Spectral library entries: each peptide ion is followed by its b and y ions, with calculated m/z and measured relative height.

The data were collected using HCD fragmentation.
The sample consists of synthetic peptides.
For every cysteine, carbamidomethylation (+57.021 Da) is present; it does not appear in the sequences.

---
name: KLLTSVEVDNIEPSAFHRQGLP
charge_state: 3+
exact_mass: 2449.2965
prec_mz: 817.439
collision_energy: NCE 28
MZ: [116.071,242.186,355.270,456.318,550.303,555.296,570.336,606.845,642.419,676.359,707.395,733.381,771.461,854.463,940.991,954.484,985.556,998.000,1012.532,1048.524,1099.599,1105.066,1109.585,1111.582,1161.608,1238.628,1341.726]
h: [28,9,14,9,16,84,16,17,14,10,17,9,14,10,9,14,21,12,14,26,43,16,100,14,10,12,14]
label: ["y1","b2","b3","b4","b10^2","y10^2","y5","b11^2","b6","y12^2","y6","y13^2","b7","y7","b17^2","y17^2","b9","y18^2","y9","y19^2","b10","y20^2","y10","b20^2","y21^2","y11","b12"]

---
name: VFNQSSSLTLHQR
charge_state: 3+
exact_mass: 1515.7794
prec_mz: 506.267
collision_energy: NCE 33
MZ: [175.119,220.622,247.144,277.164,303.178,327.688,361.187,384.230,427.746,440.236,471.262,514.778,553.320,578.807,607.812,635.829,654.368,709.363,767.452,854.484,941.516,1028.548,1156.607]
h: [23,11,40,6,43,12,8,9,16,86,22,47,56,16,4,45,100,19,31,49,64,89,6]
label: ["y1","y3^2","b2","y4^2","y2","y5^2","b3","y6^2","y7^2","y3","y8^2","y9^2","y4","y10^2","b11^2","y11^2","y5","y12^2","y6","y7","y8","y9","y10"]

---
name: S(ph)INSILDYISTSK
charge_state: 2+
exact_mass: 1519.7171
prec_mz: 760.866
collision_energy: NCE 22
MZ: [147.113,234.145,281.090,335.193,395.133,422.225,482.165,535.309,595.249,620.825,698.372,708.333,813.399,926.483,1039.567,1099.507,1126.599,1240.642]
h: [2,5,7,6,8,23,8,8,7,12,11,4,28,100,20,2,24,22]
label: ["y1","y2","b2","y3","b3","y4","b4","y5","b5","y11^2","y6","b6","y7","y8","y9","b9","y10","y11"]

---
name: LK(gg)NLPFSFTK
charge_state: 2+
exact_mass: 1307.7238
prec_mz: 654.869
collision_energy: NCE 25
MZ: [147.113,248.160,356.229,395.229,470.272,482.261,581.816,583.356,598.327,629.329,680.409,726.382,827.477,839.466,914.509,953.509,1061.578,1162.625,1195.647]
h: [8,13,27,7,20,9,2,30,39,5,2,81,5,21,4,100,8,7,3]
label: ["y1","y2","b2","y3","b3","y4","b9^2","b4","y9^2","y5","b5","y6","b6","y7","b7","y8","b8","b9","y9"]

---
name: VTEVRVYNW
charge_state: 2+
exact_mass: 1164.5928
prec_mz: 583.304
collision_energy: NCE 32
MZ: [201.123,205.097,319.140,330.166,585.336,684.404,737.373,836.441,847.467,961.510,965.484,1066.532]
h: [25,24,8,4,22,11,25,36,27,45,100,54]
label: ["b2","y1","y2","b3","b5","b6","y5","y6","b7","b8","y7","y8"]

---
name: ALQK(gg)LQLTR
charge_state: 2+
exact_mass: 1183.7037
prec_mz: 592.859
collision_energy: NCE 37
MZ: [175.119,185.128,276.167,313.187,389.251,500.799,517.309,555.325,557.341,630.393,872.531,1000.590]
h: [38,14,30,7,39,3,61,4,4,100,79,60]
label: ["y1","b2","y2","b3","y3","y7^2","y4","b4","y8^2","y5","y6","y7"]

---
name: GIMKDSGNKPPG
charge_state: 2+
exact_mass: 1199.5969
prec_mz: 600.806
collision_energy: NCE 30
MZ: [171.113,173.092,270.145,302.153,398.240,450.233,514.763,515.753,545.275,563.290,569.304,632.307,656.336,689.329,771.363,803.372,899.458,931.467,1028.519,1030.499]
h: [6,17,100,3,3,12,21,17,8,2,3,3,6,2,11,7,6,34,2,3]
label: ["b2","y2","y3","b3","y4","y9^2","b10^2","y10^2","b5","b11^2","y6","b6","y7","b7","y8","b8","y9","b9","b10","y10"]

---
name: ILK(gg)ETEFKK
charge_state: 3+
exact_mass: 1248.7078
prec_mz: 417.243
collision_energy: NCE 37
MZ: [147.113,211.642,227.175,235.160,275.208,326.687,422.276,469.313,512.277,551.319,568.819,652.366,781.409,1023.547]
h: [97,7,19,3,84,2,87,8,18,30,9,81,100,14]
label: ["y1","y3^2","b2","b3^2","y2","y5^2","y3","b3","y7^2","y4","y8^2","y5","y6","y7"]